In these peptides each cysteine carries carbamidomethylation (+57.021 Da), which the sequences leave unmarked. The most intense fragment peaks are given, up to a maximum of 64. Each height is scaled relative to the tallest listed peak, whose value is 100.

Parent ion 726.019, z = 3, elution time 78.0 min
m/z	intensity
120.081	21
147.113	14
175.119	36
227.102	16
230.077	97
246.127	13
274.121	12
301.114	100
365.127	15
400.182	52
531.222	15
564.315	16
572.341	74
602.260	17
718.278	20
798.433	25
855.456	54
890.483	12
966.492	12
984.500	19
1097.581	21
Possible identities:
1) (+43.01)-DAAVMAFGCILEGPEPSQLK: 99%
Modifications: carbamylation on the N-terminus | Molecular formula: C94H150N24O31S2 | Calculated mass: 2175.0340 Da | Intensity explained: 87% | Bonds covered: 11 of 19 | Protein: Importin subunit beta-1 (KPNB1, Q14974) | Organism: Homo sapiens | Neutral mass: 2175.035 Da | Order not shown by the fragments: D1-A2, F7-I10, P14-E15, P16-L19
Identified fragments:
120.081	21	F immonium
147.113	14	y1
175.119	36	unknown
227.102	16	internal-PE
230.077	97	b2
246.127	13	internal-CI-CO
274.121	12	internal-CI
301.114	100	b3
365.127	15	internal-FGC
400.182	52	b4
531.222	15	b5
564.315	16	unknown
572.341	74	y5
602.260	17	b6
718.278	20	unknown
798.433	25	y7
855.456	54	y8
890.483	12	unknown
966.492	12	y9-H2O
984.500	19	y9
1097.581	21	y10

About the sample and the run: The sample was sourced from Homo sapiens. Conditions of this sample: clinical group: histologically normal; time: adult; material: CD4+ T cells; extract: basic reversed-phase peptide fractionation; method: basic reversed-phase fractionation, LTQ Orbitrap Elite; fraction: 21. Proteins were proteolysed with trypsin. These are HCD spectra.